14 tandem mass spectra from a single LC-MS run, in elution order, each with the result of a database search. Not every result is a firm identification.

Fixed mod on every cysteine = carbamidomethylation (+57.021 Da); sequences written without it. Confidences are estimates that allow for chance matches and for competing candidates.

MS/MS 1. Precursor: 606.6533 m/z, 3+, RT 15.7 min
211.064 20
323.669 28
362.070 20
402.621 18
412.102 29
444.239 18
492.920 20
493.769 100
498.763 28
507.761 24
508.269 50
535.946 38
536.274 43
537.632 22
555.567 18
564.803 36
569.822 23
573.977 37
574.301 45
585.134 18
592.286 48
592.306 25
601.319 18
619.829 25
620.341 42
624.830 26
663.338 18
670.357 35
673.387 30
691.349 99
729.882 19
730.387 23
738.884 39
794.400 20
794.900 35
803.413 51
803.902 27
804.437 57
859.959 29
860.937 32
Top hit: VLEHTTHT(-18.01)LLVGESATK
Reliability: uncertain
Alternatives: VLEHTT(-18.01)HTLLVGESATK (outside chance); VLEHT(-18.01)THTLLVGESATK (outside chance)
What each peak is, taking the likeliest candidate:
- y6, 592.286
- y7, 691.349
- y8, 804.437
- y12²⁺, 619.829
- y13²⁺, 670.357
- y14²⁺, 738.884
- y15²⁺, 803.413
- y16²⁺, 859.959
- b9²⁺, 507.761
- y14-H2O²⁺, 729.882
- y14-NH3²⁺, 730.387
- y15-H2O²⁺, 794.400
- y15-NH3²⁺, 794.900
- b6-H2O, 663.338
- b9-H2O²⁺, 498.763

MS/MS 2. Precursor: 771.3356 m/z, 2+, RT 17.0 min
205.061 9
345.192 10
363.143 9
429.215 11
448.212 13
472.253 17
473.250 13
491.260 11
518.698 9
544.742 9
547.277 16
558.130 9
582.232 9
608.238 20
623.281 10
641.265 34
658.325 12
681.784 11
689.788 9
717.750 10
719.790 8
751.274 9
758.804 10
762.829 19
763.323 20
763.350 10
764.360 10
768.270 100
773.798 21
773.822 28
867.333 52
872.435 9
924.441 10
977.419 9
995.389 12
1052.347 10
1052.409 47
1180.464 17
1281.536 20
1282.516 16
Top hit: FLTQGEVCCNGTR
Reliability: favoured
What each peak is:
- y8, 995.389
- y9, 1052.409
- y10, 1180.464
- y11²⁺, 641.265
- b5, 547.277
- y4-H2O, 429.215
- y10-NH3²⁺, 582.232
- b4-H2O, 472.253
- prec-NH3²⁺, 762.829

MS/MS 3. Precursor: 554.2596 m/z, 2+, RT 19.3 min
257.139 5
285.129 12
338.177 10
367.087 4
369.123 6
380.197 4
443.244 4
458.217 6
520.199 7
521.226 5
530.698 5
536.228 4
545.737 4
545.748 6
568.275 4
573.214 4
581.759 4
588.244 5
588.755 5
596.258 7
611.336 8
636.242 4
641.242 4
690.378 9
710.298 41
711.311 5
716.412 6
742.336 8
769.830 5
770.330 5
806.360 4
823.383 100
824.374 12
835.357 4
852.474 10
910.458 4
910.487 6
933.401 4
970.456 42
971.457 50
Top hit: HFLNEEYR
Reliability: secure
Bond coverage: 6 of 7 | Stretches of unproven order: none
What each peak is:
- y2, 338.177
- y4, 596.258
- y5, 710.298
- y6, 823.383
- y7, 970.456
- b2, 285.129
- b6, 770.330
- b7, 933.401
- y6-NH3, 806.360
- b3-H2O, 380.197
- a2, 257.139
- a6, 742.336
- prec-NH3²⁺, 545.748
- y7 iso1, 971.457

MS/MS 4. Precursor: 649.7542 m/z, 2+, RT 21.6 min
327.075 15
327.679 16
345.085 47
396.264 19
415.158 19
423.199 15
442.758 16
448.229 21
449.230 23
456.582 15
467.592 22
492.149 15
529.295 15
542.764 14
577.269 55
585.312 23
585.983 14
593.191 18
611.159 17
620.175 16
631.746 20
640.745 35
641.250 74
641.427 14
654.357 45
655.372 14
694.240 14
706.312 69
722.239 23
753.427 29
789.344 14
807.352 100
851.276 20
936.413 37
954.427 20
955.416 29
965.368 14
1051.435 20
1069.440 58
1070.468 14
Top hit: CS(-18.01)DFTEEICR
Reliability: uncertain
Alternatives: CSD(-18.01)FTEEICR (outside chance)
What each peak is, taking the likeliest candidate:
- y3, 448.229
- y4, 577.269
- y5, 706.312
- y6, 807.352
- y7, 954.427
- y8, 1069.440
- b3, 345.085
- b4, 492.149
- b5, 593.191
- b6, 722.239
- b7, 851.276
- y6-H2O, 789.344
- y7-H2O, 936.413
- y8-H2O, 1051.435
- b3-H2O, 327.075
- a6, 694.240
- prec-H2O²⁺, 640.745
- prec-NH3²⁺, 641.250

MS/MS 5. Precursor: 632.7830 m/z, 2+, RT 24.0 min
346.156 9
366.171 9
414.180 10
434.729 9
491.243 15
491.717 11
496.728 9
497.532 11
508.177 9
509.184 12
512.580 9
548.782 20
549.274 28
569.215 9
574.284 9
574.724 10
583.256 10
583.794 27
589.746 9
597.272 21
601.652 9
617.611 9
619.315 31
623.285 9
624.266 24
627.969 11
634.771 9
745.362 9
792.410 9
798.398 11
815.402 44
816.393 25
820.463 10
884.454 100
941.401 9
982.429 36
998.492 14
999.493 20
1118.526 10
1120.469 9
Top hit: APNPS(+79.97)VSQAWK
Reliability: favoured
What each peak is:
- y5, 619.315
- y8, 982.429
- y8²⁺, 491.717
- y10²⁺, 597.272
- y8-H3PO4, 884.454
- y9-H3PO4, 998.492
- prec-H3PO4²⁺, 583.794
- prec-NH3²⁺, 624.266

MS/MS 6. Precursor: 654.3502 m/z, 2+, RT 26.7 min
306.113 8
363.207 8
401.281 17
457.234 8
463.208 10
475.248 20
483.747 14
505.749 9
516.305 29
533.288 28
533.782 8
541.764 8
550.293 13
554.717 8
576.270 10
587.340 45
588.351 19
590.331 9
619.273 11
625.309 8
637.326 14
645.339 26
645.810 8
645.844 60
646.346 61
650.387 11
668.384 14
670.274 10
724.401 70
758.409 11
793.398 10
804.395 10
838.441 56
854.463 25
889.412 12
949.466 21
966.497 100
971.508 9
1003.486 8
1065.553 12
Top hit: ELVQNHADLLR
Reliability: secure
Bond coverage: 7 of 10 | Stretches of unproven order: E1-L2, L9-R11
What each peak is:
- y3, 401.281
- y4, 516.305
- y5, 587.340
- y6, 724.401
- y7, 838.441
- y8, 966.497
- y8²⁺, 483.747
- y9, 1065.553
- y9²⁺, 533.288
- y8-NH3, 949.466
- b8-H2O, 889.412
- b9-NH3, 1003.486
- prec-H2O²⁺, 645.339
- prec-NH3²⁺, 645.844
- prec-NH3²⁺ iso1, 646.346

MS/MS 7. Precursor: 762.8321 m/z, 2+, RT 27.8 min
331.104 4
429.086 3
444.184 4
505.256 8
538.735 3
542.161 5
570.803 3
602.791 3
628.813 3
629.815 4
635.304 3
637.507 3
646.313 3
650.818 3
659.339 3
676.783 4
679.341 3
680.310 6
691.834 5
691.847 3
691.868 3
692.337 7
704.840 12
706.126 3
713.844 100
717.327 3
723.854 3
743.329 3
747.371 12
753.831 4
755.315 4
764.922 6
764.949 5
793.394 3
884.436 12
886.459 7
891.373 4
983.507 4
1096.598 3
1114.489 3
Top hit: S(+79.97)TCLVHIEGDSVK
Reliability: probable
Bond coverage: 8 of 12 | Stretches of unproven order: G9-K13
What each peak is:
- y5, 505.256
- y7, 747.371
- y8, 884.436
- y9, 983.507
- y10, 1096.598
- y11²⁺, 628.813
- y12²⁺, 679.341
- b3, 429.086
- b4, 542.161
- b7, 891.373
- b3-H3PO4, 331.104
- b4-H3PO4, 444.184
- b6-H3PO4, 680.310
- b7-H3PO4, 793.394
- prec-H3PO4²⁺, 713.844
- prec-H2O²⁺, 753.831

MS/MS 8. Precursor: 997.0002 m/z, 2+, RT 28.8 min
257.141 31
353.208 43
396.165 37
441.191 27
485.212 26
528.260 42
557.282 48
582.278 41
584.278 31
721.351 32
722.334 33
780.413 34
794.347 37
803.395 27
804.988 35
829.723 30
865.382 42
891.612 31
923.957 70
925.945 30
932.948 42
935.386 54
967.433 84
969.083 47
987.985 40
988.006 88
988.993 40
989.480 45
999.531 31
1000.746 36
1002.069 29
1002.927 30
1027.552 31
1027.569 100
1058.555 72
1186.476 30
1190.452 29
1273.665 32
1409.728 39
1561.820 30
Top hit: HFEAVHSGTPVTNNLLEK
Reliability: uncertain
What each peak is:
- y9, 1027.569
- y13, 1409.728
- b4, 485.212
- b5, 584.278
- b6, 721.351
- b8, 865.382
- b17²⁺, 923.957
- y15-H2O, 1561.820
- b3-H2O, 396.165
- a2, 257.141
- prec-H2O²⁺, 988.006

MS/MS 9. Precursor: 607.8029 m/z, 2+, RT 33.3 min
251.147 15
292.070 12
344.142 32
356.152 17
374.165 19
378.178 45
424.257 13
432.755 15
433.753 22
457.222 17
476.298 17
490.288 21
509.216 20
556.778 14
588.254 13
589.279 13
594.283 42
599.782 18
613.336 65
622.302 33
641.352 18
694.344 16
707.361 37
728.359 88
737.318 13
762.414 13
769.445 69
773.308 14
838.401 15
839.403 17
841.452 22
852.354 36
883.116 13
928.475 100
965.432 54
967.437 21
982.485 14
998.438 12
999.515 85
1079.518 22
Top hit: SQASLDSITHR
Reliability: secure
Bond coverage: 5 of 10 | Stretches of unproven order: S1-Q2, S7-R11
What each peak is:
- y5, 613.336
- y6, 728.359
- y7, 841.452
- y8, 928.475
- y9, 999.515
- b4, 374.165
- y9-NH3, 982.485
- b4-H2O, 356.152

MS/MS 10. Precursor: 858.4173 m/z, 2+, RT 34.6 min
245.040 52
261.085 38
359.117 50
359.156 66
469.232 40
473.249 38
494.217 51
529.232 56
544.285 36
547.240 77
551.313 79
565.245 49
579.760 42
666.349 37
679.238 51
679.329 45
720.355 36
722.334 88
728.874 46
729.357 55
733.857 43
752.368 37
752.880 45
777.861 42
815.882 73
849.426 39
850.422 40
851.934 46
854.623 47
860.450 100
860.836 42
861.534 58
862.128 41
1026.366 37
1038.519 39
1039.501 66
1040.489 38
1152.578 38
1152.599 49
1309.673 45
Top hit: STAFSALDKEDTGFVK
Reliability: probable
Bond coverage: 5 of 15 | Stretches of unproven order: S1-A3, S5-L7, D8-E10, T12-K16
What each peak is:
- y5, 551.313
- y6, 666.349
- y9, 1038.519
- y12, 1309.673
- y13²⁺, 728.874
- y13-NH3²⁺, 720.355
- prec-H2O²⁺, 849.426

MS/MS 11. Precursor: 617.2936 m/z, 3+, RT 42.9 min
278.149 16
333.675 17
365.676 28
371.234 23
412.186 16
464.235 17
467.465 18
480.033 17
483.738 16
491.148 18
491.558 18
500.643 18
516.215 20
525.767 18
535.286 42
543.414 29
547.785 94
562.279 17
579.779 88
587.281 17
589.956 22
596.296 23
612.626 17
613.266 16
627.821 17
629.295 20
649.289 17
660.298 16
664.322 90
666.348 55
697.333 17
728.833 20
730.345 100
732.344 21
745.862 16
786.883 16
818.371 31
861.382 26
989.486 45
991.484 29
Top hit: TIRPM(+15.99)DMET(-18.01)IEASVMK
Reliability: outside chance
Alternatives: TIRPM(+15.99)DME(-18.01)TIEASVMK (outside chance)
What each peak is, taking the likeliest candidate:
- y2, 278.149
- y5, 535.286
- y6, 664.322
- y9, 989.486
- y14²⁺, 818.371
- b3, 371.234
- b6, 730.345
- b6²⁺, 365.676
- b7, 861.382
- b6-CH4SO, 666.348
- b11-H2O²⁺, 649.289
- int RPM(+15.99)D, 516.215

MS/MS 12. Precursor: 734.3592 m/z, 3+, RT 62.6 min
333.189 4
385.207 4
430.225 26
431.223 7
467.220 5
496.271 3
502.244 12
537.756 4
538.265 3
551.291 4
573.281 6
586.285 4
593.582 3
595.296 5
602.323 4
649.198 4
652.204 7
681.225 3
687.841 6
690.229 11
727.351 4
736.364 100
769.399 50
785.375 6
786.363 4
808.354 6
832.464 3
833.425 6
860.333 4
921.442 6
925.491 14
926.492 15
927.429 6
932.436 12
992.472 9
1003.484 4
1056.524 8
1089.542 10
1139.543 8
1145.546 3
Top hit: LTDQGAAQFAAAMGVPEIPGEK
Reliability: probable
Bond coverage: 8 of 21 | Stretches of unproven order: L1-A6, A7-Q8, G14-V15, P16-I18, P19-K22
What each peak is:
- y4, 430.225
- y7, 769.399
- y7²⁺, 385.207
- y9, 925.491
- y10, 1056.524
- b6, 586.285
- b8, 785.375
- b9, 932.436
- b10, 1003.484
- b12, 1145.546
- y9 iso1, 926.492

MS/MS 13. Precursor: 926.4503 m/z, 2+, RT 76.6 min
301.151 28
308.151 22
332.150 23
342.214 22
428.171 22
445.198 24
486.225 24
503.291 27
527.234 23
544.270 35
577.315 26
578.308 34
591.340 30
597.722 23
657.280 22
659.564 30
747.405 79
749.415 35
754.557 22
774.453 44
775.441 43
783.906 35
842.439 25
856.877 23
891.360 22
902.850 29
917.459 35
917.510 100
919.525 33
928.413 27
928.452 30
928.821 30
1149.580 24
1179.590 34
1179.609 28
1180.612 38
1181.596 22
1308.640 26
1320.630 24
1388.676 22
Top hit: SSNVGVEDFGLGLLMASR
Reliability: favoured
What each peak is:
- y5, 577.315
- y7, 747.405
- y9, 917.510
- y11, 1179.609
- y12, 1308.640
- b5, 445.198
- b6, 544.270
- b14, 1388.676
- b5-NH3, 428.171
- b6-NH3, 527.234
- prec-H2O²⁺, 917.459
- y11 iso1, 1180.612

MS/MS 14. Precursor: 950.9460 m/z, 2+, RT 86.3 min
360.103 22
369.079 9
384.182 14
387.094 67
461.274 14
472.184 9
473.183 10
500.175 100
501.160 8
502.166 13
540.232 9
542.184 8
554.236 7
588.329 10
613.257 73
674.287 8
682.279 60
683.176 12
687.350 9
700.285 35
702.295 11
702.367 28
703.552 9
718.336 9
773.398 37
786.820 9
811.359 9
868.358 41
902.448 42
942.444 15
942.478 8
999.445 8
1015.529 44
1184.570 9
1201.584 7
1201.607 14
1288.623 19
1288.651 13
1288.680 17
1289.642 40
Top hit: CN(-17.03)ELLSWLEANQLAEK
Reliability: favoured
What each peak is:
- y5, 588.329
- y6, 702.367
- y7, 773.398
- y8, 902.448
- y9, 1015.529
- y10, 1201.607
- y11, 1288.651
- b3, 387.094
- b4, 500.175
- b5, 613.257
- b6, 700.285
- b8, 999.445
- y10-NH3, 1184.570
- b3-H2O, 369.079
- b6-H2O, 682.279
- b7-H2O, 868.358
- prec-NH3²⁺, 942.444

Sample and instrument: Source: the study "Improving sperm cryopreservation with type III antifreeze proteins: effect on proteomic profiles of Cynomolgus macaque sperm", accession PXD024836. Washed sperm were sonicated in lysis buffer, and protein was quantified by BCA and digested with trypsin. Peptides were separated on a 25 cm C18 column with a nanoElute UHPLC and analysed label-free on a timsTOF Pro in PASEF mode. The sample: organism: Macaca fascicularis; material: sperm. Digestion was done with trypsin. The mass spectrometer used for acquisition was timsTOF Pro.